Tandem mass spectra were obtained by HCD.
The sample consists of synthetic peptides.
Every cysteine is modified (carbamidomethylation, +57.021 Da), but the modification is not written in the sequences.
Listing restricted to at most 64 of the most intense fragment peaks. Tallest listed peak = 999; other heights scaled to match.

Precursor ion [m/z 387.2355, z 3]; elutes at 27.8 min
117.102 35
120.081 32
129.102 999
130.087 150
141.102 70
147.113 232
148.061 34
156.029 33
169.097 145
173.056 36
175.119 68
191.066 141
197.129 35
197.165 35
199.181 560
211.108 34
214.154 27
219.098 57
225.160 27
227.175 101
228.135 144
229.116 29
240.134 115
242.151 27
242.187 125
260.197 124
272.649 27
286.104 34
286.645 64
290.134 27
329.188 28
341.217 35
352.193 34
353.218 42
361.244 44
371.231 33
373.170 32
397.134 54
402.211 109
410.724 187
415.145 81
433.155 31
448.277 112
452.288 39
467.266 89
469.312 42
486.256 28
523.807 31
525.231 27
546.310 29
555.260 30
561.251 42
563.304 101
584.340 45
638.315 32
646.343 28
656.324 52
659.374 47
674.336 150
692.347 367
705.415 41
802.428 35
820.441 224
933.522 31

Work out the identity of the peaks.
  147.113 y1 +K
  260.197 y2 +L
  361.244 y3 +T
  448.277 y4 +S
  563.304 y5 +D
  692.347 y6 +E
  820.441 y7 +K
  410.724 y7 2+
  933.522 y8 +L
  467.266 y8 2+
  523.807 y9 2+ +L
  227.175 b2 +LL
  129.102 y1-H2O
  130.087 y1-NH3
  242.187 y2-H2O
  674.336 y6-H2O
  802.428 y7-H2O
  402.211 y7-NH3 2+
  199.181 a2
  353.218 internal LKE-H2O
  371.231 internal LKE
  373.170 internal KED
  433.155 internal EDST
  486.256 internal LKED

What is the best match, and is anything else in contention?
1. LLLKEDSTLK | firm

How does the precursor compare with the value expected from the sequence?
From the calculated m/z, 387.2359, an error of -1.1 ppm follows.

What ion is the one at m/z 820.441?
The peak at m/z 820.441 is y7: the last 7 residues (KEDSTLK), charge 1+.

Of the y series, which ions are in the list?
y1, y2, y3, y4, y5, y6, y7, y8 and y9.